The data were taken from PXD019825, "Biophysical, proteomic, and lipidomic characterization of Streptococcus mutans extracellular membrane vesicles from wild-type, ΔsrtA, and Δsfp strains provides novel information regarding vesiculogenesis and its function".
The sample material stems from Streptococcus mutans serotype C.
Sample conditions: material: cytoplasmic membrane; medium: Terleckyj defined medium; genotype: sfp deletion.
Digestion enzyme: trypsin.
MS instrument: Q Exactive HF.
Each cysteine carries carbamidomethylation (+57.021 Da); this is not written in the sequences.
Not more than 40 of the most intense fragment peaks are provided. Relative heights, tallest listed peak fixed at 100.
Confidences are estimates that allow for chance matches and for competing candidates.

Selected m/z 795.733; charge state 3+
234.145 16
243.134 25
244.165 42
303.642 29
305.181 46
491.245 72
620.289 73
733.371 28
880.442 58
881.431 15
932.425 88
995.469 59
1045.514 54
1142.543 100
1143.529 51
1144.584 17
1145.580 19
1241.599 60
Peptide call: LGLEDAGFEIVVFDFLEGEASK, 0.99
Mods: none; Chemical formula: C110H165N23O36; Share of listed intensity explained: 84%; Bond coverage: 11 of 21; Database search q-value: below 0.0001; Source protein: 3-dehydroquinate synthase (aroB, Q8DUW2); Residues: 55-76; Organism: Streptococcus mutans; Observed mass: 2384.177 Da
What each peak is:
234.145 y2
305.181 y3
491.245 y5
620.289 y6
733.371 y7
880.442 y8
995.469 y9
1142.543 y10
1241.599 y11
932.425 b9
1045.514 b10
1144.584 b11
243.134 int LE
1145.580 b11 13C